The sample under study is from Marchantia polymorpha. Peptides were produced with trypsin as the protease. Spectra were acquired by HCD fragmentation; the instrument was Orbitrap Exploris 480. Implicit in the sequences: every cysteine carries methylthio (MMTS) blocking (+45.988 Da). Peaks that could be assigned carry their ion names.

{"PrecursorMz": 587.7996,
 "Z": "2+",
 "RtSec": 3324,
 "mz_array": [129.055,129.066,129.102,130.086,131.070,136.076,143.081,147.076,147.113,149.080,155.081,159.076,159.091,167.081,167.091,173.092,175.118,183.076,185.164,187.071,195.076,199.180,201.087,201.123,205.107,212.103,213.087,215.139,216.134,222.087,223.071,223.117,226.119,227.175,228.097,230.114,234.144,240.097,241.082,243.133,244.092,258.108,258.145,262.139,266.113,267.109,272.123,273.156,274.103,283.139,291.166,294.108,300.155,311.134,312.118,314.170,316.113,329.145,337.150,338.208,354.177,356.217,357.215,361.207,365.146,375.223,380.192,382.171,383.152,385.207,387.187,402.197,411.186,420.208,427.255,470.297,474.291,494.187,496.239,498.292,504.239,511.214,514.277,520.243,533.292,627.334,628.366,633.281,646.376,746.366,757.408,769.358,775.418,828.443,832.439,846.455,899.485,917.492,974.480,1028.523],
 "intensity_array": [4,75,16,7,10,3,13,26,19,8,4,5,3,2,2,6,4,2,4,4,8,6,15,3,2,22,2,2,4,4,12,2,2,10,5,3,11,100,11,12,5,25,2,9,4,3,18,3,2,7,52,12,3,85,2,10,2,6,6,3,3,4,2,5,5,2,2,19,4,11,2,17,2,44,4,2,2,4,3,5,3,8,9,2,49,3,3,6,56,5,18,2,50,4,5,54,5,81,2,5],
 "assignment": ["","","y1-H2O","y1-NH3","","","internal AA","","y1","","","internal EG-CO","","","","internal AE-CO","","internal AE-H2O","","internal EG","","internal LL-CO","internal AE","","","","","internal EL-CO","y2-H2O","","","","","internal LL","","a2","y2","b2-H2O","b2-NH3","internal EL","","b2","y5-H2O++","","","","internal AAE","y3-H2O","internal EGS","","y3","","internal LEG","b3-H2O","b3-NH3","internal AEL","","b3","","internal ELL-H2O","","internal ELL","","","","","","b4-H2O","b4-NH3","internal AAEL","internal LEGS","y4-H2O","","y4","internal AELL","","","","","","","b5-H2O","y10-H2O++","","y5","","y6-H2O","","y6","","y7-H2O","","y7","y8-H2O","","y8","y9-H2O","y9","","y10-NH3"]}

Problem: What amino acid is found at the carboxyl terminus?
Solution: Lysine, symbol K.

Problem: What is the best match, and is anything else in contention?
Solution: EQAAELLEGSK
Estimated probability: 99%

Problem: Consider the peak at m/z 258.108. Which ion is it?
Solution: That's b2 at m/z 258.108, in other words the first 2 residues (EQ), charge 1+.

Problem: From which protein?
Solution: peptidylprolyl isomerase (AXG93_1468s1000, A0A176W5K0), residues 527 to 537 (not unique: other genes encoding it, 1).